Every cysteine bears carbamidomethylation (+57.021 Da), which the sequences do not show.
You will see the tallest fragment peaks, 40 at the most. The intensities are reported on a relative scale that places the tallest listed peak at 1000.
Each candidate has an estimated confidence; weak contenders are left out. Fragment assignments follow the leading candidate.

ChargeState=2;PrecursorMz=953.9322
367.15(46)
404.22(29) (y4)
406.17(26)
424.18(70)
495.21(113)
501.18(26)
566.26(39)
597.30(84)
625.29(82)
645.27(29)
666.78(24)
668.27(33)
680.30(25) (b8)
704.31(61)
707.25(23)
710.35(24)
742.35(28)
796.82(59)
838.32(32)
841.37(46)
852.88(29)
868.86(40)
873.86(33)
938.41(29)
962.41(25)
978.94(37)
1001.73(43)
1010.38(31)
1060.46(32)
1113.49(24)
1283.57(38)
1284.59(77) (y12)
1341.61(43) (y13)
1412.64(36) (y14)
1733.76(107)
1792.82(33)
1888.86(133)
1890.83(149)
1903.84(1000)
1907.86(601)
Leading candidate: AQASHAGGYSCVAENTAGR
Estimated confidence: 0.90
Modified residues: only the fixed ones; Formula: C76H119N27O29S; Protein's organism: Mus musculus; Observed mass: 1905.850 Da

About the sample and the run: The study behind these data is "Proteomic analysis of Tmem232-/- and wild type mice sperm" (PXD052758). Sample source (organism): Mus musculus. Conditions of this sample: material: sperm from caudal epididymis; time: 8 weeks old; multiplexed genotypes: Tmem232 knockout and wild type. Digestion was done with trypsin. For these measurements the instrument was timsTOF Pro. Where isotope peaks gave a fragment's charge, it was converted to its singly charged m/z.